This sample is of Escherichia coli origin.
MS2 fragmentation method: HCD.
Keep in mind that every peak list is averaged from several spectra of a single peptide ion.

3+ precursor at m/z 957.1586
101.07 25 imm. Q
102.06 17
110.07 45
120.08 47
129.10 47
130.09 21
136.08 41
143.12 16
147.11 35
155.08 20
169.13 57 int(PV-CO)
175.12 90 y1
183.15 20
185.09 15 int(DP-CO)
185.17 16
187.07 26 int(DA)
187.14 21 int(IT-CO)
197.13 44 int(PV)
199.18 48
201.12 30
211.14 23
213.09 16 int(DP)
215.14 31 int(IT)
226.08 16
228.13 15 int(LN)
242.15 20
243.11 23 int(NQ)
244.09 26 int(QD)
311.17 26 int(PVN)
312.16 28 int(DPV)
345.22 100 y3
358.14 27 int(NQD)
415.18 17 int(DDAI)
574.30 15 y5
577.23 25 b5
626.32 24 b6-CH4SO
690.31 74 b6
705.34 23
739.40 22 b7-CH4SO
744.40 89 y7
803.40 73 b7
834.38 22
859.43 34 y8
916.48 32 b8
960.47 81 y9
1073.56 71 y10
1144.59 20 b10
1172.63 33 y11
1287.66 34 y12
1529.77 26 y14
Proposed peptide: M[Oxidation]KDDAIIILDPVNQDVITDGLNN[Deamidated]GIR [0.95]
Matched intensity: 71%
Source protein: Aspartate-semialdehyde dehydrogenase (asd, P0A9Q9)
Protein positions: 103-128
Protein's organism: Escherichia coli
Order not shown by the fragments: M1-A5, L9-D10, P11-V12, N13-Q14, G20-L21, N22-N23, G24-I25